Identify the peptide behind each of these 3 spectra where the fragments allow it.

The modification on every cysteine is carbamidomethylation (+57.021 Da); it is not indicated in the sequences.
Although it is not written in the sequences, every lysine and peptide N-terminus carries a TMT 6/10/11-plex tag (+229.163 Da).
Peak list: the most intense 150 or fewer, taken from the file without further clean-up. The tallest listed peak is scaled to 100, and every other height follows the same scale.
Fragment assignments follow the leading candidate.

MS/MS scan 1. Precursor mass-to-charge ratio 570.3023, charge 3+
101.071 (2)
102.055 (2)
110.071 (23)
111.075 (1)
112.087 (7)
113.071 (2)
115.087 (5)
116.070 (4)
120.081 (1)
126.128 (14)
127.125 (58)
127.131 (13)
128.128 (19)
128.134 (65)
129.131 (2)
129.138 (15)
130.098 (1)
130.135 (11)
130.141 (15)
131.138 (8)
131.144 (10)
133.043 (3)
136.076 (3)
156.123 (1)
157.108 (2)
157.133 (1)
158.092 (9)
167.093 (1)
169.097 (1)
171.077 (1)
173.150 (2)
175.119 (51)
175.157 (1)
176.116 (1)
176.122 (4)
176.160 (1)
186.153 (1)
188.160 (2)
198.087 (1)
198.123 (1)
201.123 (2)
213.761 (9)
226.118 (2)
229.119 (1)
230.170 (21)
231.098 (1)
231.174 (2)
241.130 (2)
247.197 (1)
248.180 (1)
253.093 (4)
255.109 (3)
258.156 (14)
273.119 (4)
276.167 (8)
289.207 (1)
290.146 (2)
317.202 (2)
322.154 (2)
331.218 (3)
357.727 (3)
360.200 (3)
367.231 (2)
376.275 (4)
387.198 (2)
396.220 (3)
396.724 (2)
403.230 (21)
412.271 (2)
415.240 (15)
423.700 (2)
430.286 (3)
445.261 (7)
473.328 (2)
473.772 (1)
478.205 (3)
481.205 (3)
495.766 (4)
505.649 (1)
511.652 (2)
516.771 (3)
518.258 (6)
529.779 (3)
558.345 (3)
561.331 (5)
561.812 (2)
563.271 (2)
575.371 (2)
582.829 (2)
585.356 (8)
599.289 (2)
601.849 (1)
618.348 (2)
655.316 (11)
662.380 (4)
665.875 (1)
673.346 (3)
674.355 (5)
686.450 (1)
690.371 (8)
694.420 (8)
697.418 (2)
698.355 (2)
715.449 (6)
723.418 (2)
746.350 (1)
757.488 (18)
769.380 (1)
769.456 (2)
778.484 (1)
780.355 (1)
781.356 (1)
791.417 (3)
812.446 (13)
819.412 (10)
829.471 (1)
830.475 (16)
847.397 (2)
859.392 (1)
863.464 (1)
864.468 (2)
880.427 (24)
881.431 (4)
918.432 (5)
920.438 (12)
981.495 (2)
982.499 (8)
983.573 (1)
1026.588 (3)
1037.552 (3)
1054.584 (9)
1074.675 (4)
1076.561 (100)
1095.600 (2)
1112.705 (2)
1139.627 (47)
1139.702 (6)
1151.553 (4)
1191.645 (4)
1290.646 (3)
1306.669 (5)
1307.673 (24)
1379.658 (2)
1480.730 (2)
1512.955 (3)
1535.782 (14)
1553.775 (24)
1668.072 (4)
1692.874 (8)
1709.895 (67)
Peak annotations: no assignments
Ranked matches: none found

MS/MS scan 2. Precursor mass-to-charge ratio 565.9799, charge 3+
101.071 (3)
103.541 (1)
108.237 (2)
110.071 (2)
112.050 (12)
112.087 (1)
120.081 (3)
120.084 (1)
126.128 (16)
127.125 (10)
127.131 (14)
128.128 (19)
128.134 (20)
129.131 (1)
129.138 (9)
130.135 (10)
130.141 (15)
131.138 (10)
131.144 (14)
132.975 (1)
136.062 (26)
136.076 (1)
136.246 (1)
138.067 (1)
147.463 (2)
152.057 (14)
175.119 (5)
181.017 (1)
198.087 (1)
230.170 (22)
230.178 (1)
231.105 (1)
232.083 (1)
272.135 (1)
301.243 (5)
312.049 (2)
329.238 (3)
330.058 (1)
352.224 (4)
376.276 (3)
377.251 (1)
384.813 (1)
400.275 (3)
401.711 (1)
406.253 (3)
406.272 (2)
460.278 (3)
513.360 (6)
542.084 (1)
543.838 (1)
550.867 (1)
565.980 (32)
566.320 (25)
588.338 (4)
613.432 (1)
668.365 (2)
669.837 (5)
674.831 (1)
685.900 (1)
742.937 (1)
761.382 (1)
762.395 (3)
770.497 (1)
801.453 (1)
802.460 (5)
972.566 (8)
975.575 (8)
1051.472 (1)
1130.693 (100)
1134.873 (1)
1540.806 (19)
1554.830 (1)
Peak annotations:
y1	376.276
y4^2+	352.224
y9^2+	668.365
b2	460.278
b3	588.338
parent^3+	565.980
imm Q	101.071
imm R-NH3	112.087
imm F	120.081
cleaved tag	230.170
reporter ion	126.128
reporter ion	127.125
reporter ion	127.131
reporter ion	128.128
reporter ion	128.134
reporter ion	129.131
reporter ion	129.138
reporter ion	130.135
reporter ion	130.141
reporter ion	131.138
reporter ion	131.144
Ranked matches:
1) MVQFEENGRK, probability 65%

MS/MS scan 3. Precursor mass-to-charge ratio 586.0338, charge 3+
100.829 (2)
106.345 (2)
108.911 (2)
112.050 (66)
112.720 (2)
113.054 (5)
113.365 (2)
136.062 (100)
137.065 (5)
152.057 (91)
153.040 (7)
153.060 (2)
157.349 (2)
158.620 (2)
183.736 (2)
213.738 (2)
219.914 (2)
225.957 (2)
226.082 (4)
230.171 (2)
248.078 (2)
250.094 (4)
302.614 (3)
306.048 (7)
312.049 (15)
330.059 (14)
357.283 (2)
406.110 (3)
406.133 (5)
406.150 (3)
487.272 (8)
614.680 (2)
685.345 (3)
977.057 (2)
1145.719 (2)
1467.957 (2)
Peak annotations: no assignments
Ranked matches: unidentified

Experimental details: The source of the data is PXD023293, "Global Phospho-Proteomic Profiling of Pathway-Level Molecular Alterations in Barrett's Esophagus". The biological material was derived from Homo sapiens. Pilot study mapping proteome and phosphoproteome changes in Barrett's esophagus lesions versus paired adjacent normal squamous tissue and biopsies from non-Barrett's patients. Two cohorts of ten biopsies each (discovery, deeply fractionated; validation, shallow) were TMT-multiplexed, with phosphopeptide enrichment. The sample was digested using trypsin. Spectrometer: Q Exactive HF-X. Where isotope peaks gave a fragment's charge, it was converted to its singly charged m/z.